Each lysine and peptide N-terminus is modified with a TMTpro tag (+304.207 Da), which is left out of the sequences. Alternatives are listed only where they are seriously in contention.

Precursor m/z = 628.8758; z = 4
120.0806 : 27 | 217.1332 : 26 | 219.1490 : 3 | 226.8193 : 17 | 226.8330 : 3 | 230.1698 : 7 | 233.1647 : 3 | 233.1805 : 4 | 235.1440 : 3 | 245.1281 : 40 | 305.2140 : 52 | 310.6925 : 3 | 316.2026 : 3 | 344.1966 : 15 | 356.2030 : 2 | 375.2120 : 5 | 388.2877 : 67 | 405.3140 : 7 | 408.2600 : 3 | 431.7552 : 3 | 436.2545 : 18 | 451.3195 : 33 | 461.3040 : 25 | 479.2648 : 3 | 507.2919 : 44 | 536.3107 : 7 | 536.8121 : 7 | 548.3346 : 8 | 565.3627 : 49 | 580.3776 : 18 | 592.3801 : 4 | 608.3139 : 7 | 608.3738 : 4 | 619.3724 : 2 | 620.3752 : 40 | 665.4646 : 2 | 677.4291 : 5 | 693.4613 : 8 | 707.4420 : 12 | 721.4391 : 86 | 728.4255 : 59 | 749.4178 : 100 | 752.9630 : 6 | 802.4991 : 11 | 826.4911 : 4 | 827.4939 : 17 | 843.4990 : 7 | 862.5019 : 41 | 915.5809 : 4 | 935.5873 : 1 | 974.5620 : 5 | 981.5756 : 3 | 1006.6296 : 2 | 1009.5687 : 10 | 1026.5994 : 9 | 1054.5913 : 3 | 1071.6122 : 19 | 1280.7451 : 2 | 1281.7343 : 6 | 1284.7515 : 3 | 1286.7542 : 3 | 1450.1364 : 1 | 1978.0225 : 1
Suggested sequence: MALELFKPFVYNK, 0.99
PTMs: only the fixed ones
Molecular formula: C102[13C]21H193N19[15N]6O27S
Precursor error: -0.2 ppm
Backbone bonds with an ion: 12 of 12
Taxon: Bdellovibrio bacteriovorus
Measured neutral mass: 2511.474 Da
Ion assignments:
| m/z | ion |
|---|---|
| 749.4178 | b(4) |
| 721.4391 | b(7)++ |
| 728.4255 | y(3) |
| 305.2140 | intact tag |
| 565.3627 | y(2) |
| 507.2919 | b(2) |
| 862.5019 | b(5) |
| 620.3752 | b(3) |
| 245.1281 | int. PF |
| 451.3195 | y(1) |
| 120.0806 | imm. F |
| 217.1332 | int. PF-CO |
| 1071.6122 | y(6) |
| 436.2545 | b(1) |
| 580.3776 | int. FK |
| 827.4939 | y(4) |
| 344.1966 | int. PFV |
| 1009.5687 | b(6) |
| 693.4613 | int. LFK |
| 548.3346 | y(2)-NH3 |
| 536.8121 | y(6)++ M+1 |
| 843.4990 | b(9)++ |
| 536.3107 | y(6)++ |
| 974.5620 | y(5) |
| 677.4291 | int. FKP |
| 592.3801 | a(3) |
| 1054.5913 | y(6)-NH3 |
| 408.2600 | a(1) |
| 981.5756 | a(6) |
| 356.2030 | y(3)-NH3++ |

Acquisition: The sample was obtained from Bdellovibrio bacteriovorus HD100. Recorded for this sample: strain: HD100 and K-12 MG1655; material: cell pellet; genotype: wild type; medium: Ca/HEPES buffer. The sample was digested using trypsin. Measurements were performed with Orbitrap Fusion Lumos as the instrument.